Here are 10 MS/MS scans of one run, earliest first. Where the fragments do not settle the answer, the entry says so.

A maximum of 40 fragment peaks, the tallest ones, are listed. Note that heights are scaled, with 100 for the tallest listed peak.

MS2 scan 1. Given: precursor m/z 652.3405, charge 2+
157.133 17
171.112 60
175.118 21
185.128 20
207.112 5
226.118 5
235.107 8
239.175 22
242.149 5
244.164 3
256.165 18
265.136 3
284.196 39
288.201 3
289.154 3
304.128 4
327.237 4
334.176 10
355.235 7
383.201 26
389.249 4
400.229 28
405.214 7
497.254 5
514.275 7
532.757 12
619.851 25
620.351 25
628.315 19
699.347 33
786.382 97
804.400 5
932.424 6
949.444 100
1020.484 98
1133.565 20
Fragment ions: none
Leading candidate: unidentified

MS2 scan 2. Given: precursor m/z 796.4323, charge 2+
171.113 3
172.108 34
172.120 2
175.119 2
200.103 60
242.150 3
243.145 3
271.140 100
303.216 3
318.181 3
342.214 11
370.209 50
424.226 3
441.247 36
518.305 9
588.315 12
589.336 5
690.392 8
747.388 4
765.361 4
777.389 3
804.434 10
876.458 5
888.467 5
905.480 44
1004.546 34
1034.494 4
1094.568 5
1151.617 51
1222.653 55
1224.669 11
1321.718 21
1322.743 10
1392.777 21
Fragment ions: 303.216: y2+ +RK | 518.305: y4+ +SQ | 589.336: y5+ +A | 690.392: y6+ +T | 804.434: y7+ +N | 905.480: y8+ +T | 1004.546: y9+ +V | 1151.617: y10+ +F | 1222.653: y11+ +A | 1321.718: y12+ +V | 200.103: b2+ +[+57.0215]-AA | 271.140: b3+ +A | 370.209: b4+ +V | 441.247: b5+ +A | 588.315: b6+ +F | 172.108: a2+ | 243.145: a3+ | 342.214: a4+ | 171.113: AV internal | 242.150: AAV internal | 318.181: VAF internal
Leading candidate: [+57.0215]-AAAVAFVTNTASQRK (75%) or something unlisted (25%)

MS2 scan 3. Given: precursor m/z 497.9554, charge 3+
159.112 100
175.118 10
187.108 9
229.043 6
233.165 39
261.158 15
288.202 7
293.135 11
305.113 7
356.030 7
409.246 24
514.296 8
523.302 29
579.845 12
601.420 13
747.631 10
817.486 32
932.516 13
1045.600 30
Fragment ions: 175.118: y1+ +R | 288.202: y2+ +L | 601.420: y4+ +K[+57.0215]K | 817.486: y6+ +SE | 409.246: y6++ | 932.516: y7+ +D | 1045.600: y8+ +I | 523.302: y8++ | 579.845: y9++ +I | 187.108: b2+ +SV | 514.296: y8-H2O++ | 159.112: a2+ | 233.165: FI-CO internal | 261.158: FI internal
Leading candidate: SVFIIDSEK[+57.0215]KLR (35%) or SVFIIDSEKK[+57.0215]LR (30%) or SVFIIDSE[+57.0215]KKLR (5%) or something unlisted (30%)
Same sequence; the site is what is uncertain.

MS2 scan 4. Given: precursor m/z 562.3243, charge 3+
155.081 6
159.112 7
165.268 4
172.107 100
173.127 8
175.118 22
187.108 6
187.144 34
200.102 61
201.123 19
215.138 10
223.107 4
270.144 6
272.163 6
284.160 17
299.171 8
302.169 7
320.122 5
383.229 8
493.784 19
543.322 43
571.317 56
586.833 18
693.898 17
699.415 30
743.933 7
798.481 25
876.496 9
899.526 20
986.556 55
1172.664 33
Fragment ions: 175.118: y1+ +R | 571.317: y5+ | 798.481: y7+ +VK | 899.526: y8+ +T | 493.784: y9++ +S | 543.322: y10++ +V | 1172.664: y11+ +S | 586.833: y11++ | 693.898: y13++ +TL | 200.102: b2+ +[+57.0215]-AA | 299.171: b3+ +V | 986.556: b10+ | 172.107: a2+ | 159.112: SV-CO internal | 173.127: VT-CO internal | 187.108: SV internal | 187.144: TL-CO internal | 201.123: VT internal | 215.138: TL internal | 284.160: TLS-H2O internal | 302.169: TLS internal
Leading candidate: [+57.0215]-AAVTLSVSTVKPLGER (70%) or something unlisted (30%)

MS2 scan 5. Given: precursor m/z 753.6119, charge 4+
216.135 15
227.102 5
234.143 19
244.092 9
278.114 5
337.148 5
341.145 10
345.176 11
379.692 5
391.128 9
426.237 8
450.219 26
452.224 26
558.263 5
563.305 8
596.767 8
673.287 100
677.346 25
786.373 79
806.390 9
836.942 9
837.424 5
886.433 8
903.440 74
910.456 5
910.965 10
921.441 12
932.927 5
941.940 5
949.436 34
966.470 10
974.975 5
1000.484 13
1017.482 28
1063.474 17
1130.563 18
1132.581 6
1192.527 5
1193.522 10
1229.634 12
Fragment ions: 234.143: y2+ +SK | 450.219: y4+ +SE | 563.305: y5+ +L | 677.346: y6+ +N | 806.390: y7+ +E | 903.440: y8+ +P | 452.224: y8++ | 1017.482: y9+ +N | 1130.563: y10+ +I | 1229.634: y11+ +V | 558.263: b5+ | 673.287: b6+ +D | 337.148: b6++ | 786.373: b7+ +L | 949.436: b8+ +Y | 1063.474: b9+ +N | 1192.527: b10+ +E | 596.767: b10++ | 216.135: y2-H2O+ | 345.176: y3-H2O+ | 921.441: a8+ | 227.102: PE internal | 244.092: NE internal | 278.114: YN internal | 341.145: NPE internal | 1193.522: b10+ isotope
Leading candidate: TREGNDLYNEMIESKVINPENLSESK via the M+2 peak (85%) or TREGNDLYN[+0.9840]EMIESKVINPENLSESK via the M+1 peak (5%)
Deamidation and a 13C precursor both add about 1 Da.

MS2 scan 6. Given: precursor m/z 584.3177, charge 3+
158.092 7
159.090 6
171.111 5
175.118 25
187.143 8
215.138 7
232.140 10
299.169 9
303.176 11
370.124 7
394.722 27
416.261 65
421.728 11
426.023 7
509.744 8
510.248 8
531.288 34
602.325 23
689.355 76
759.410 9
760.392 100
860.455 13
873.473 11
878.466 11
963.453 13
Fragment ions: none
Leading candidate: no peptide assigned

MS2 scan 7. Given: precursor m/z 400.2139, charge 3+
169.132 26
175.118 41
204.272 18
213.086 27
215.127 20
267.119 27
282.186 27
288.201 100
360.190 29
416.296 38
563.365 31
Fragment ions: 175.118: y1+ +R | 416.296: y3+ +K[+14.0157]V | 563.365: y4+ +F | 282.186: y4++
Leading candidate: VM[+15.9949]YPEFK[+14.0157]VR (25%) or VM[+15.9949]YPEFKVR[+14.0157] (10%) or something unlisted (65%)
Same sequence; the site is what is uncertain.

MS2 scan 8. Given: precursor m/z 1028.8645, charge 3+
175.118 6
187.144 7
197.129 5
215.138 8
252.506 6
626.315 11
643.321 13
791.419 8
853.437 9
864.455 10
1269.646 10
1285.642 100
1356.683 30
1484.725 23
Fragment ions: 175.118: y1+ +R | 626.315: y4+ +QHW | 853.437: y6+ +NI | 1285.642: y10+ | 643.321: y10++ | 1356.683: y11+ +A | 1484.725: y12+ +Q | 215.138: b2+ +IT | 864.455: b15++ | 197.129: b2-H2O+ | 791.419: b14-H2O++ | 187.144: a2+
Leading candidate: ITEDDEKKLLEATIQAPTSFNIQHWR via the M+1 peak (90%)

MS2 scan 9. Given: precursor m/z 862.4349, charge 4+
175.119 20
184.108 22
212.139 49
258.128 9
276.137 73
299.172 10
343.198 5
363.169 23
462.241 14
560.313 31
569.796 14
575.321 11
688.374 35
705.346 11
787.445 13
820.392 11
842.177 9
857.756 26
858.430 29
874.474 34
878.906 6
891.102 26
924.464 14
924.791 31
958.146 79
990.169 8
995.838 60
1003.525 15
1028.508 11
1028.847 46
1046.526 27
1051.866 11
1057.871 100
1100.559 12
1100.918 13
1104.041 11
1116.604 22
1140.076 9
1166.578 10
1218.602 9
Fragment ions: 175.119: y1+ +R | 560.313: y5+ | 688.374: y6+ +Q | 787.445: y7+ +V | 874.474: y8+ +S | 1003.525: y9+ +E | 1116.604: y10+ +L | 1046.526: y20++ | 857.756: y25+++ | 924.464: y27+++ +TV | 958.146: y28+++ +T | 995.838: y29+++ +I | 1028.847: y30+++ +V | 1057.871: y31+++ +S | 1100.559: y32+++ +K | 276.137: b2+ +M[+15.9949]K | 363.169: b3+ +S | 462.241: b4+ +V | 575.321: b5+ +I | 858.430: b25+++ | 212.139: b2-CH4SO+ | 258.128: b2-H2O+ | 299.172: b3-CH4SO+ | 705.346: b14-NH3++ | 343.198: VTAA internal | 924.791: y27+++ isotope
Leading candidate: M[+15.9949]KSVITTVVTAADAAGRFPSSSDLESVQGSIQR with a sodium ion in place of a proton (+21.982 Da) (unlocalised) (40%) or something unlisted (60%)

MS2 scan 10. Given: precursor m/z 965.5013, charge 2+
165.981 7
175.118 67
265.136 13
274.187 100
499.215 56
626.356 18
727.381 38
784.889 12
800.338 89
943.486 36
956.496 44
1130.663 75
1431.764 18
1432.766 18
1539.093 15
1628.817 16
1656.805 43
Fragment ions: 175.118: y1+ +R | 274.187: y2+ +V | 1130.663: y10+ | 1431.764: y13+ +VSD | 784.889: y14++ +D[+21.9819] | 499.215: b4+ | 800.338: b7+ +VSD | 1656.805: b15+ | 1628.817: a15+ | 956.496: precursor-H2O++ | 1432.766: y13+ isotope
Leading candidate: FTIDVSDFIPVTLGEVR and a sodium ion in place of a proton (+21.982 Da), position not fixed by the fragments (40%) or something unlisted (60%)

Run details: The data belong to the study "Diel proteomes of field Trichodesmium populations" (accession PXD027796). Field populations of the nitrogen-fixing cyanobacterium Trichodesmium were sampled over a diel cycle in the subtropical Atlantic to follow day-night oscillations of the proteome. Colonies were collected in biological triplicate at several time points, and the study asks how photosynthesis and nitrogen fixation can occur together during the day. Sample conditions: organism: Trichodesmium; material: colonies of mixed morphology; setting: open ocean surface, subtropical Atlantic; extract: SDS protein extract, tryptic digest. Protease: trypsin. Acquisition was done on Q Exactive HF.